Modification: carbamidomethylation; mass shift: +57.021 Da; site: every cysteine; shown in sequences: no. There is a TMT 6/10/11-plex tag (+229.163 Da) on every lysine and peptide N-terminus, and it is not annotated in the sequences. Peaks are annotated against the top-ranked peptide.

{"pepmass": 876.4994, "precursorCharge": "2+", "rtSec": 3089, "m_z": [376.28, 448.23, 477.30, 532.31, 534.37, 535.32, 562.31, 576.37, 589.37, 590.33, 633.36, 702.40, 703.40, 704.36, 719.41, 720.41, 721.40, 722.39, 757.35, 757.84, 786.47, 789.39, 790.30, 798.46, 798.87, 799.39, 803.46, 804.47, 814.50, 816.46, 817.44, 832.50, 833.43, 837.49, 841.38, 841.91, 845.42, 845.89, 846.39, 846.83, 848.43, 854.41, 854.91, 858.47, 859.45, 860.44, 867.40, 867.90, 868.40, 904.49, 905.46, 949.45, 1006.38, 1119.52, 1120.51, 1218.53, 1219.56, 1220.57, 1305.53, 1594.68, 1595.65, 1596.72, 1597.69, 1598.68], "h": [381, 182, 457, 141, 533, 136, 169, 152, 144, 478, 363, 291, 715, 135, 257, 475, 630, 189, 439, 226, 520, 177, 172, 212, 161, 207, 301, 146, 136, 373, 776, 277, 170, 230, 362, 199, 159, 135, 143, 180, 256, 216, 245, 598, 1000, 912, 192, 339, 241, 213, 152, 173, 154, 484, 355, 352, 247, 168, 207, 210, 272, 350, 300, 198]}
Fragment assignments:
* 376.28 = y1 +K
* 477.30 = y2 +T
* 534.37 = y3 +G
* 633.36 = y4 +V
* 803.46 = y6 +GL
* 904.49 = y7 +T
* 532.31 = b3 +STN
* 720.41 = b5 +TS
* 848.43 = b6 +Q
* 949.45 = b7 +T
* 1006.38 = b8 +G
* 1218.53 = b10 +LV
* 702.40 = b5-H2O
* 703.40 = b5-NH3
* 1119.52 = b9 or y9
* 867.90 = precursor-H2O 2+
* 535.32 = y3 isotope
* 704.36 = b5-NH3 isotope
* 804.47 = y6 isotope
* 905.46 = y7 isotope
* 1219.56 = b10 isotope
Match: STNTSQTGLVGTK
Estimated probability: 0.99
PTMs: only the fixed ones
Calculated monoisotopic mass: 1750.9831 Da
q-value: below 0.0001
Measured neutral mass: 1750.984 Da
Residues whose order the peaks leave open: S1-N3, T4-S5

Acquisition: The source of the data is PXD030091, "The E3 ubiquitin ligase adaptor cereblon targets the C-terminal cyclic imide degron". The study's record names Homo sapiens and Bos taurus. The sample: strain: HEK293T; material: cells. Proteins were proteolysed with trypsin. Instrument and fragmentation method: Orbitrap Fusion Lumos, CID. Fragments were measured at unit resolution, so match them within 0.5 m/z.